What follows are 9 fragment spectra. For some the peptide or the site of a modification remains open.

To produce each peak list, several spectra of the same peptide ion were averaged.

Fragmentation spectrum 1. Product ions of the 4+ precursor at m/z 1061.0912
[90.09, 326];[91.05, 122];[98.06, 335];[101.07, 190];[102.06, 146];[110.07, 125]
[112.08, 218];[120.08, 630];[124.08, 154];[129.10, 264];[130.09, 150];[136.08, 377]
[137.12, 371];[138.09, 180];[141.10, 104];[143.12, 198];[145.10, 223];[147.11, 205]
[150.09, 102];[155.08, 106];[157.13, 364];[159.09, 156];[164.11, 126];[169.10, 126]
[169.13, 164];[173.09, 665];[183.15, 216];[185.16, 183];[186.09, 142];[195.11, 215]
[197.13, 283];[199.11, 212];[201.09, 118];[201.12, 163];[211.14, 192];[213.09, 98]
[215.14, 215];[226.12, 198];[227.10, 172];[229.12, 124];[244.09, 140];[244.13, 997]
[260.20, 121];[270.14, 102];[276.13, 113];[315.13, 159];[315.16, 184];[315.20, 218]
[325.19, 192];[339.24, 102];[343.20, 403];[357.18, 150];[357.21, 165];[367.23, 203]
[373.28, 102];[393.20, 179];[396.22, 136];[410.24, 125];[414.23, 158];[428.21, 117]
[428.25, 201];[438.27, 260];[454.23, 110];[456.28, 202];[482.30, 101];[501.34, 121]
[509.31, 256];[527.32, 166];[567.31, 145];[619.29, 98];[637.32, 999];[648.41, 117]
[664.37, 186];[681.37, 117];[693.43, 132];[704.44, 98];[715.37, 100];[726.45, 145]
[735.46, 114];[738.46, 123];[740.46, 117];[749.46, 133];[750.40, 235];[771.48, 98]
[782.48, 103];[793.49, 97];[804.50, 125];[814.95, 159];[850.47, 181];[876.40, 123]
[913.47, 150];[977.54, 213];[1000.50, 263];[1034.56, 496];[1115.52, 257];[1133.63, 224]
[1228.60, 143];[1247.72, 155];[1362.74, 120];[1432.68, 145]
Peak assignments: imm. Q at 101.07, imm. E at 102.06, imm. H at 110.07, imm. F at 120.08, y1-18 at 129.10, y1-17 at 130.09, a2 at 145.10, y1 at 147.11, b2-18 at 155.08, b2 at 173.09, b3-18 at 226.12, b3 at 244.13, y2 at 260.20, a4 at 315.20, b4-18 at 325.19, b4 at 343.20, internal LGVS at 357.21, internal PLGV at 367.23, y3 at 373.28, b5-18 at 438.27, b5 at 456.28, y4 at 501.34, b6-18 at 509.31, b6 at 527.32, y11^2+ at 567.31, y5 at 648.41, y6 at 749.46, y9 at 977.54, y10 at 1034.56, y11 at 1133.63
ID: TAAVLAPLGVSVTGIHSVVDPVAAIEN(+0.98)AEIVIVGGGNTFQLLK [0.90]
Modified residues: deamidation on N27
Explained intensity: 38%
Bonds covered: 14 of 42
Species: Escherichia coli

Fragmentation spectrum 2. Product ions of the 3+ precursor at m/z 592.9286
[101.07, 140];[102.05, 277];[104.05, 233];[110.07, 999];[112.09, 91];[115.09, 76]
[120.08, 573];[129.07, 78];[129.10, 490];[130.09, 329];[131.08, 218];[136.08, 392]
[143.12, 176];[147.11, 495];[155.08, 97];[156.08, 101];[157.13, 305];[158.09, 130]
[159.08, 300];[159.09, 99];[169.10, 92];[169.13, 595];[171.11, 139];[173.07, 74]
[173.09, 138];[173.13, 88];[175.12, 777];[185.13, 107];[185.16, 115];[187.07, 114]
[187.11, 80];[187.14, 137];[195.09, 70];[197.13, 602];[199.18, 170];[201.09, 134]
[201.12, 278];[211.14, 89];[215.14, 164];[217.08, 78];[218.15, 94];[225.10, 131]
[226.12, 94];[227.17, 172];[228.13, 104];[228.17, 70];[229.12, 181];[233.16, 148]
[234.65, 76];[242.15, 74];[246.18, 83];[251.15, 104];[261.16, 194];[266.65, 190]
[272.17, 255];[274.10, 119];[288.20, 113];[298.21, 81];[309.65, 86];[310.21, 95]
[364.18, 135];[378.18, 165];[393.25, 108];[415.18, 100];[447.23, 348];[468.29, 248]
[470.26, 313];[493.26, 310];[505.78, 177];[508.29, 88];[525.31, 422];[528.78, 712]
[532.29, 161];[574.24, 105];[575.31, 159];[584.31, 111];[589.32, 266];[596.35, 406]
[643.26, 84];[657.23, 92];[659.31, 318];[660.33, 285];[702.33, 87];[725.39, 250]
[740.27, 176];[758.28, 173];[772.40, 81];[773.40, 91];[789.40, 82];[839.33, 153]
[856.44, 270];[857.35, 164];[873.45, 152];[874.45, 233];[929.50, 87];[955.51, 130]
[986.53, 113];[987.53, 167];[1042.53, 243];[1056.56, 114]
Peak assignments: imm. E at 102.05, imm. M at 104.05, imm. H at 110.07, imm. R-17 at 112.09, a2 at 131.08, y1-17 at 158.09, b2 at 159.08, y1 at 175.12, internal AGP at 226.12, y4-64^2+ at 234.65, y4^2+ at 266.65, b3 at 274.10, y2 at 288.20, y4-64 at 468.29, y5-64 at 525.31, y4 at 532.29, y5 at 589.32, y6-64 at 596.35, y7-64 at 725.39, b7-18 at 740.27, b7 at 758.28, y7 at 789.40, b8-18 at 839.33, y8-64 at 856.44, b8 at 857.35, y9-64 at 955.51, y10-64 at 1042.53
ID: TGDEMHSVMEAGPM(+15.99)LR [0.99]
Modified residues: oxidation on M14
Explained intensity: 34%
Bonds covered: 9 of 15
Species: Escherichia coli

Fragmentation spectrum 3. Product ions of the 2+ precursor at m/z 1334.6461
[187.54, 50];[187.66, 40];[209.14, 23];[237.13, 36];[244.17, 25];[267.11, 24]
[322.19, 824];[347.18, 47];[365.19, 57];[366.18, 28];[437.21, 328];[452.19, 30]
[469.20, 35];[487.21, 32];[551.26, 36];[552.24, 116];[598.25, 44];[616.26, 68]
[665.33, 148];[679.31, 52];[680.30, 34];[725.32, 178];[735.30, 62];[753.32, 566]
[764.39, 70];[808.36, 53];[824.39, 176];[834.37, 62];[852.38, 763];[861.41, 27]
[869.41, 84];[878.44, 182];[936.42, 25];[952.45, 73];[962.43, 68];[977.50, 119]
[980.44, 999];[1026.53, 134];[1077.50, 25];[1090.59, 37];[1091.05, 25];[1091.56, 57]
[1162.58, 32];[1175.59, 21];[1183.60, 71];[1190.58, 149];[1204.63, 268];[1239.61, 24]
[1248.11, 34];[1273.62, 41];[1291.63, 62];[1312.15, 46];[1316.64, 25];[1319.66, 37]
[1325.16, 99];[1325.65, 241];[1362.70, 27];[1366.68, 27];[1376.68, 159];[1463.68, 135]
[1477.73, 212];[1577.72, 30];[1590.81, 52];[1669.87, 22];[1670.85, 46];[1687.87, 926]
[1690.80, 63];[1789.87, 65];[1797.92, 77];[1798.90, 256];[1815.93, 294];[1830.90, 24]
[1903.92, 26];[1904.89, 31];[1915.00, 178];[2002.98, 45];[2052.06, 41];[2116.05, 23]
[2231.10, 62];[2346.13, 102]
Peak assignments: internal HV-28 at 209.14, internal HV at 237.13, internal EH at 267.11, y2 at 322.19, internal HVQ at 365.19, internal EHV at 366.18, y3 at 437.21, b6-18 at 469.20, b6 at 487.21, y4 at 552.24, b7-18 at 598.25, b7 at 616.26, y5 at 665.33, a8 at 725.32, b8-18 at 735.30, b8 at 753.32, y6 at 764.39, a9 at 824.39, b9-18 at 834.37, b9 at 852.38, y7-17 at 861.41, y7 at 878.44, a10 at 952.45, b10-18 at 962.43, y8 at 977.50, b10 at 980.44, b11 at 1077.50, y9 at 1090.59, a12 at 1162.58, b12 at 1190.58, y23-18^2+ at 1239.61, b13-18 at 1273.62, b13 at 1291.63, parent-18^2+ at 1325.65, b15 at 1463.68, y15-18 at 1670.85, y16-18 at 1798.90, b19 at 1904.89
ID: TAEGGAEHVQPITGDN(+0.98)IVNVLDDFR [0.70]; TAEGGAEHVQ(+0.98)PITGDNIVNVLDDFR [0.20]; TAEGGAEHVQPITGDNIVN(+0.98)VLDDFR [0.10]
Too few site-determining ions to place the modification firmly.
Species: Escherichia coli

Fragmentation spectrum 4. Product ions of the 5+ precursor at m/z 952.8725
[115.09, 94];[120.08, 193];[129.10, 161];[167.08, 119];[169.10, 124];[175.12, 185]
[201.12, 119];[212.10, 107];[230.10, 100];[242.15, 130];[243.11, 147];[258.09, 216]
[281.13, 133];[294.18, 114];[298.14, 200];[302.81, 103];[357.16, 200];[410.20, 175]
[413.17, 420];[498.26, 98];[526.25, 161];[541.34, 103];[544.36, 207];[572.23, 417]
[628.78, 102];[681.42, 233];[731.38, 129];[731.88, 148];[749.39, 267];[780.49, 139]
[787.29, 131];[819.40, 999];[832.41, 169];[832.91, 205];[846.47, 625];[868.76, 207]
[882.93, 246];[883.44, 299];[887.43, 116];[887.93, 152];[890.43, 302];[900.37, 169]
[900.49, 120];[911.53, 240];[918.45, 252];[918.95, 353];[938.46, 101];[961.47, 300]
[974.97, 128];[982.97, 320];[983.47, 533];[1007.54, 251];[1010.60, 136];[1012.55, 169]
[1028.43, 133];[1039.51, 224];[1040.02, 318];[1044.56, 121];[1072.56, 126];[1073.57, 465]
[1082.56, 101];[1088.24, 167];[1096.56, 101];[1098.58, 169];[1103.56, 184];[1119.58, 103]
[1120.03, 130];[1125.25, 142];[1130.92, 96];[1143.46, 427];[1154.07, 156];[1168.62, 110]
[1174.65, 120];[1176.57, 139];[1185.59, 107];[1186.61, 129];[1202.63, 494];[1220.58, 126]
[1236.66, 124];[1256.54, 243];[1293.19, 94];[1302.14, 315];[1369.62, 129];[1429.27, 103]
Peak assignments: imm. F at 120.08, y1-18 at 129.10, b2 at 201.12, y2 at 294.18, b9^2+ at 572.23, b10^2+ at 628.78, y7-18 at 731.38, y7 at 749.39, b6 at 787.29, b7 at 900.37, y25^3+ at 900.49, y28^3+ at 1007.54, b8 at 1028.43, y20^2+ at 1072.56, y10 at 1073.57, b9 at 1143.46, y22^2+ at 1186.61, b10 at 1256.54, b11 at 1369.62, y27^2+ at 1429.27
ID: TVHC(+57.02)C(+57.02)ELQDILQN(+0.98)QYSALITN(+0.98)IGKGDHTTFVKPNIPATGEFK [0.85]
Modified residues: carbamidomethylation on C4, carbamidomethylation on C5, deamidation on N13 and deamidation on N21
Explained intensity: 23%
Bonds covered: 15 of 41
Species: Escherichia coli

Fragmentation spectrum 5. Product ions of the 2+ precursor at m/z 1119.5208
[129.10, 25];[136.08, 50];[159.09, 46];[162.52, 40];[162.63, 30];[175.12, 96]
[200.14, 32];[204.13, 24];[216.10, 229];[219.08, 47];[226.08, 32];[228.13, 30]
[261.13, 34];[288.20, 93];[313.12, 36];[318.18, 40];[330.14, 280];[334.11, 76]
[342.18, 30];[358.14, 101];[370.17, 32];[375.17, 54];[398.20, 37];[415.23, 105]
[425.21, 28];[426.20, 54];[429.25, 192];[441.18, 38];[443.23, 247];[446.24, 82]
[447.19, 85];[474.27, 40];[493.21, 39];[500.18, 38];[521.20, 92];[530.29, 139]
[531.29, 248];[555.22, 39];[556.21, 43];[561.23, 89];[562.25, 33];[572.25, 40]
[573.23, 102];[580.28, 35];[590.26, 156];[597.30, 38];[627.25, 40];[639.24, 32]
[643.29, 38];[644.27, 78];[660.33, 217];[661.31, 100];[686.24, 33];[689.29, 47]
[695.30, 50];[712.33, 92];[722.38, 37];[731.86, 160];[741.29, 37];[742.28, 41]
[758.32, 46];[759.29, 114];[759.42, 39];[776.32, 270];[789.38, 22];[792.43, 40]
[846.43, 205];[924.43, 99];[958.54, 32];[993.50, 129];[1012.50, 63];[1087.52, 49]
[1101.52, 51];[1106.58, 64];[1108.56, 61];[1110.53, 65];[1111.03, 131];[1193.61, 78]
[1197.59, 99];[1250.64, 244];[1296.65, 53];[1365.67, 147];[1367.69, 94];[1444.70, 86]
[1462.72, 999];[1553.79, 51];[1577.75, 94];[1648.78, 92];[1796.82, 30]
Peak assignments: y1 at 175.12, internal NL-28 at 200.14, b2 at 216.10, internal M(+15.99)A at 219.08, internal NL at 228.13, internal LM(+15.99) at 261.13, y2 at 288.20, b3-17 at 313.12, b3 at 330.14, internal M(+15.99)AD at 334.11, internal NNL at 342.18, internal NLM(+15.99) at 375.17, a4 at 415.23, b4-18 at 425.21, b4-17 at 426.20, b4 at 443.23, internal LM(+15.99)AD at 447.19, y4 at 474.27, y5 at 531.29, b5-18 at 572.25, b5-17 at 573.23, b5 at 590.26, b6-64 at 597.30, b6-18 at 643.29, b6-17 at 644.27, y6 at 660.33, b7-64 at 712.33, y14^2+ at 731.86, b7-18 at 758.32, b7 at 776.32, y15^2+ at 789.38, y8 at 846.43, y9 at 993.50, parent-64^2+ at 1087.52, y10 at 1106.58, y11 at 1193.61, y12 at 1250.64, y13 at 1365.67, y14-18 at 1444.70, y14 at 1462.72, y15 at 1577.75, y16 at 1648.78
ID: TNNLM(+15.99)ADPN(+0.98)GSLFSVEGGEIR [0.99]
Modified residues: oxidation on M5 and deamidation on N9
Explained intensity: 66%
Bonds covered: 17 of 20

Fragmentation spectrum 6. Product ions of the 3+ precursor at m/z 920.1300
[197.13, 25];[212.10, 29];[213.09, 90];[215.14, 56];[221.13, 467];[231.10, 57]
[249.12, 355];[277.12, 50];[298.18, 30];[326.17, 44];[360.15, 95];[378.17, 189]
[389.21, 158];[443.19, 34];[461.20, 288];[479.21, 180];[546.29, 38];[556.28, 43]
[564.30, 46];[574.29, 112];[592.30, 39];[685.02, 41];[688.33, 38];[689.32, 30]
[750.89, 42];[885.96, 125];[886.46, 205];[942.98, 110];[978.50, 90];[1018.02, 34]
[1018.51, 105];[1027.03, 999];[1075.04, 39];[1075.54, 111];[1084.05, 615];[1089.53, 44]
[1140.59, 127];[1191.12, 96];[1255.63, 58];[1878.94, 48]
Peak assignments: internal TI-18 at 197.13, internal NP at 212.10, internal ET-18 at 213.09, internal TI at 215.14, a2 at 221.13, internal ET at 231.10, b2 at 249.12, internal FE at 277.12, b3-18 at 360.15, b3 at 378.17, y3 at 389.21, b4-18 at 461.20, b4 at 479.21, a5 at 564.30, b5-18 at 574.29, b5 at 592.30, b6-18 at 688.33, b6-18 13C at 689.32, y14^2+ at 750.89, y17^2+ at 885.96, y17^2+ 13C at 886.46, y18^2+ at 942.98, y19^2+ at 978.50, y20-18^2+ at 1018.02, y20-17^2+ at 1018.51, y20^2+ at 1027.03, y21-18^2+ at 1075.04, y21-17^2+ at 1075.54, y21^2+ at 1084.05, y22^2+ at 1140.59, y23^2+ at 1191.12, y24^2+ at 1255.63
ID: TFETINPANGNVLATVQAAGREDVDR [0.90]
Modified residues: none
Explained intensity: 94%
Bonds covered: 10 of 25
Species: Escherichia coli

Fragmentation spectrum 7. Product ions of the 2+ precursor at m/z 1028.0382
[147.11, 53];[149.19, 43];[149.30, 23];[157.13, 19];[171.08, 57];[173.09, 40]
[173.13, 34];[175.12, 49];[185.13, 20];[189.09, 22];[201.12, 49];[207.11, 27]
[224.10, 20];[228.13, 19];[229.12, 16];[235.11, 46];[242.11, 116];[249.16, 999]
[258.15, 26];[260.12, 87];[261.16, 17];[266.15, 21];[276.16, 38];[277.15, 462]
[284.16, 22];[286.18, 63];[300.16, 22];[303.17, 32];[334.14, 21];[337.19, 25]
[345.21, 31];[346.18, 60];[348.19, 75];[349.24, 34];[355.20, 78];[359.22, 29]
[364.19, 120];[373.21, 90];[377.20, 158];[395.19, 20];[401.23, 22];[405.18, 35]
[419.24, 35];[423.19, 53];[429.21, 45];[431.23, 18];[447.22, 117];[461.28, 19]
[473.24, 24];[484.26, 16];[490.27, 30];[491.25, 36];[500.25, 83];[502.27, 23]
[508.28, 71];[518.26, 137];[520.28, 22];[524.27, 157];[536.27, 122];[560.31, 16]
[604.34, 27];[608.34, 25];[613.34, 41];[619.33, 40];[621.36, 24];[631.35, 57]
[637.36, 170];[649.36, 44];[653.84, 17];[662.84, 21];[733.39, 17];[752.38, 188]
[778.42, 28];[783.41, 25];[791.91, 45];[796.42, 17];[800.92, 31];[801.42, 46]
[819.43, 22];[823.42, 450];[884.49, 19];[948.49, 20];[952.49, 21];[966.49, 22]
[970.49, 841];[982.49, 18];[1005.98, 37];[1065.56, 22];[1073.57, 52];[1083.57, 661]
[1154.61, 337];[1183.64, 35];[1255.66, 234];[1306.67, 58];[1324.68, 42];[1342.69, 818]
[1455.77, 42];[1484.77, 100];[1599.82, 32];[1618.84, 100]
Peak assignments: b2 at 173.09, y1 at 175.12, b3 at 286.18, y5 at 619.33, b9 at 982.49, y10 at 1073.57, y11-18 at 1183.64, y13 at 1484.77
ID: TALVAN(+0.98)PWQLGNVAAMLER [0.90]
Modified residues: deamidation on N6
Explained intensity: 4%
Bonds covered: 6 of 18
Species: Escherichia coli

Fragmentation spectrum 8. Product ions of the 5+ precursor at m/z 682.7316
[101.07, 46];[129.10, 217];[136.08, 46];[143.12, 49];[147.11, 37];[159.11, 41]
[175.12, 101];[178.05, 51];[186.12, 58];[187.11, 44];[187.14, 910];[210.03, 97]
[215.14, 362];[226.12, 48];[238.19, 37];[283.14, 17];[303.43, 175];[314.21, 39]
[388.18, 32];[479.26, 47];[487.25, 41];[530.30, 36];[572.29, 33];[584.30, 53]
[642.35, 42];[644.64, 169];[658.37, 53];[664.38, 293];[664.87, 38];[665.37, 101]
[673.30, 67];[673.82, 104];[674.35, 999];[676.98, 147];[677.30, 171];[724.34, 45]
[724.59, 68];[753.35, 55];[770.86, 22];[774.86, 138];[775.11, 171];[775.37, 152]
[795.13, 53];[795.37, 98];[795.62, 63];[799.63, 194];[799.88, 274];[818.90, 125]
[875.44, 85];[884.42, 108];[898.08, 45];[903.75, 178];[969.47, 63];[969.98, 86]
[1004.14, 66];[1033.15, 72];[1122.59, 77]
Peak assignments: imm. Q at 101.07, imm. Y at 136.08, y1 at 175.12, a2 at 187.14, b2 at 215.14, b3 at 314.21, internal SDGK at 388.18, y8^2+ at 479.26, y4 at 530.30, y10^2+ at 572.29, y5 at 658.37, y14^2+ at 818.90, y15^2+ at 875.44, y24^3+ at 903.75, y17^2+ at 969.47, y17^2+ 13C at 969.98
ID: TIVSDGKPQTDNDTGMISYKDAN(+0.98)GNKQQINR [0.85]; TIVSDGKPQTDNDTGMISYKDANGN(+0.98)KQQINR [0.05]
Too few site-determining ions to place the modification firmly.
Modified residues: deamidation on N23
Explained intensity: 32%
Bonds covered: 11 of 30
Species: Escherichia coli

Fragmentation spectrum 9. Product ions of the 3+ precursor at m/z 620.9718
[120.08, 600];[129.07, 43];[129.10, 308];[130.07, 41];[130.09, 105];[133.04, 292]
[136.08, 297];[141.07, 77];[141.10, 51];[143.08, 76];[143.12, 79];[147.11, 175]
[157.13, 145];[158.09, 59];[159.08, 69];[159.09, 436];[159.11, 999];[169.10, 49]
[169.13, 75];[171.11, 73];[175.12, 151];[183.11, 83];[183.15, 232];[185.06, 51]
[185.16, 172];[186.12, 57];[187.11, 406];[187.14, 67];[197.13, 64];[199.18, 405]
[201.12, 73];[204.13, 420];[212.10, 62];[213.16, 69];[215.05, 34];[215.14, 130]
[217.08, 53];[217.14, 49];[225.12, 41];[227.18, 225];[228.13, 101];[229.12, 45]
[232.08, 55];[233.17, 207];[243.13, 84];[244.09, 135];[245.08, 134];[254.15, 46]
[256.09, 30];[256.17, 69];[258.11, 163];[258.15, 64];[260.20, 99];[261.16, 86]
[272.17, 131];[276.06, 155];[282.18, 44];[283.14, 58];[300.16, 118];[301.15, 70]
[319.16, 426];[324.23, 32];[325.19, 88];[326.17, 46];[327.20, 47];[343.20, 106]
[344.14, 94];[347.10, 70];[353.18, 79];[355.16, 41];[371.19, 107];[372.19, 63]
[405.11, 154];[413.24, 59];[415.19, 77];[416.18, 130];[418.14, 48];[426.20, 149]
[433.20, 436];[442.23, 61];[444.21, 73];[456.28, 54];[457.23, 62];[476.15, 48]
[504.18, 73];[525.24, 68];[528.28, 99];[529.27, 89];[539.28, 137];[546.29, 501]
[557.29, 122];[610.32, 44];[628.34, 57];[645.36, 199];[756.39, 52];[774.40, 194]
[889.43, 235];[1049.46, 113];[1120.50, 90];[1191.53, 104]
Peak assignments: y1-18 at 129.10, y1-17 at 130.09, imm. C(cam) at 133.04, internal AA at 143.08, internal VA-28 at 143.12, y1 at 147.11, a2 at 159.11, b2-18 at 169.10, internal VA at 171.11, internal VL-28 at 185.16, y2-18 at 186.12, b2 at 187.11, internal II-28 at 199.18, internal EV-28 at 201.12, y2 at 204.13, internal VL at 213.16, internal DE-28 at 217.08, internal II at 227.18, internal LN at 228.13, internal EV at 229.12, internal AC(+57.02) at 232.08, internal DE at 245.08, internal IAA at 256.17, internal AN(+0.98)A at 258.11, b3 at 258.15, internal C(+57.02)D at 276.06, internal N(+0.98)AI at 300.16, y3-18 at 301.15, y3 at 319.16, internal VLN at 327.20, internal DEV at 344.14, internal AC(+57.02)D at 347.10, b4-18 at 355.16, internal AN(+0.98)AI at 371.19, internal C(+57.02)DE at 405.11, internal N(+0.98)AII at 413.24, y4-18 at 415.19, y4-17 at 416.18, internal AAC(+57.02)D at 418.14, b5-18 at 426.20, y4 at 433.20, internal VLNN(+0.98) at 442.23, b5 at 444.21, internal DEVL at 457.23, internal AC(+57.02)DE at 476.15, internal C(+57.02)DEV at 504.18, y5-17 at 529.27, b6-18 at 539.28, y5 at 546.29, b6 at 557.29, y6-17 at 628.34, y6 at 645.36, y7-18 at 756.39, y7 at 774.40, y8 at 889.43, y9 at 1049.46, y10 at 1120.50, y11 at 1191.53
ID: SVAN(+0.98)AIIAAC(+57.02)DEVLNN(+0.98)GK [0.99]
Modified residues: deamidation on N4, carbamidomethylation on C10 and deamidation on N16
Explained intensity: 67%
Bonds covered: 15 of 17
Species: Escherichia coli

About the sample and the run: The biological source of the sample is Escherichia coli. Ions fragmented via HCD.